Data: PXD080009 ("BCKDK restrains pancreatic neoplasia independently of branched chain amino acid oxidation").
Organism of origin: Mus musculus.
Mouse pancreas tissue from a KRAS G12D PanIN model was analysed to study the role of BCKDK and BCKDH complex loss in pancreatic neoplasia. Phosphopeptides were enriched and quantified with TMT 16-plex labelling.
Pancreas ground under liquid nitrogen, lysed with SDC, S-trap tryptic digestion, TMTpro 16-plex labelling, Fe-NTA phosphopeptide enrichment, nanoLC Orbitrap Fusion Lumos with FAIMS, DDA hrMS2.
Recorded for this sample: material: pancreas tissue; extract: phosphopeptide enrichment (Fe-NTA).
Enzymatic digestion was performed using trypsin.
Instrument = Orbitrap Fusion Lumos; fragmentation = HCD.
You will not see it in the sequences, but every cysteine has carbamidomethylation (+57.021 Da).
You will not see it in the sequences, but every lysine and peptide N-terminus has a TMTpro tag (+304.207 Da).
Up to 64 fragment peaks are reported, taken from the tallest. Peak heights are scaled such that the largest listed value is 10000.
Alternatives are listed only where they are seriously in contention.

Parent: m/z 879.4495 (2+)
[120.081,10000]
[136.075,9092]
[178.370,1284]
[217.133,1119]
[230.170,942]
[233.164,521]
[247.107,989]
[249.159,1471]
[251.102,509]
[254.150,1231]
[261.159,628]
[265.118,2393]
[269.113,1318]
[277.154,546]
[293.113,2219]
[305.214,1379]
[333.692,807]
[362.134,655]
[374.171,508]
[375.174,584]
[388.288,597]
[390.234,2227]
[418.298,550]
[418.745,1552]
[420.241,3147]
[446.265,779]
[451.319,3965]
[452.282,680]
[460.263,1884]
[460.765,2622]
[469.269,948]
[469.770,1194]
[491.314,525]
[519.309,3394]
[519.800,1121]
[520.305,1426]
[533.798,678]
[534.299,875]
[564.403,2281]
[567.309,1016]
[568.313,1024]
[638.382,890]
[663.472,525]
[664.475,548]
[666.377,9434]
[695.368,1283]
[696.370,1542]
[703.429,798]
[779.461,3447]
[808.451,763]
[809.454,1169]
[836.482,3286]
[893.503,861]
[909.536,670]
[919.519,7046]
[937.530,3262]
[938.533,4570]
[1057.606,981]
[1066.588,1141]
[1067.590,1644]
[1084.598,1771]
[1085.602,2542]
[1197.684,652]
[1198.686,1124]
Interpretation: DVFLGTFLYEYS
Chance of being right: 0.99
Formula: C79[13C]7H121N13[15N]2O24; Calculated mass: 1756.8884 Da; Precursor mass error: -2.3 ppm; Backbone bonds with an ion: 9 of 11; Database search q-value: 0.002; Taxon: Mus musculus; Observed mass: 1756.884 Da; Termini: one end was not made by the enzyme
Fragment assignments:
[120.081,10000] <imm(F)>
[136.075,9092] <imm(Y)>
[178.370,1284] <none>
[217.133,1119] <none>
[230.170,942] <none>
[233.164,521] <int. FL-CO>
[247.107,989] <none>
[249.159,1471] <int. LY-CO>
[251.102,509] <y2-H2O>
[254.150,1231] <none>
[261.159,628] <int. FL>
[265.118,2393] <int. YE-CO>
[269.113,1318] <y2>
[277.154,546] <int. LY>
[293.113,2219] <int. YE>
[305.214,1379] <whole tag>
[333.692,807] <none>
[362.134,655] <none>
[374.171,508] <none>
[375.174,584] <none>
[388.288,597] <none>
[390.234,2227] <none>
[418.298,550] <none>
[418.745,1552] <none>
[420.241,3147] <b1>
[446.265,779] <none>
[451.319,3965] <none>
[452.282,680] <none>
[460.263,1884] <none>
[460.765,2622] <none>
[469.269,948] <none>
[469.770,1194] <none>
[491.314,525] <a2>
[519.309,3394] <b2>
[519.800,1121] <none>
[520.305,1426] <none>
[533.798,678] <none>
[534.299,875] <none>
[564.403,2281] <none>
[567.309,1016] <none>
[568.313,1024] <none>
[638.382,890] <a3>
[663.472,525] <none>
[664.475,548] <none>
[666.377,9434] <b3>
[695.368,1283] <none>
[696.370,1542] <none>
[703.429,798] <none>
[779.461,3447] <b4>
[808.451,763] <none>
[809.454,1169] <none>
[836.482,3286] <b5>
[893.503,861] <none>
[909.536,670] <a6>
[919.519,7046] <b6-H2O>
[937.530,3262] <b6>
[938.533,4570] <none>
[1057.606,981] <none>
[1066.588,1141] <b7-H2O>
[1067.590,1644] <none>
[1084.598,1771] <b7>
[1085.602,2542] <none>
[1197.684,652] <b8>
[1198.686,1124] <none>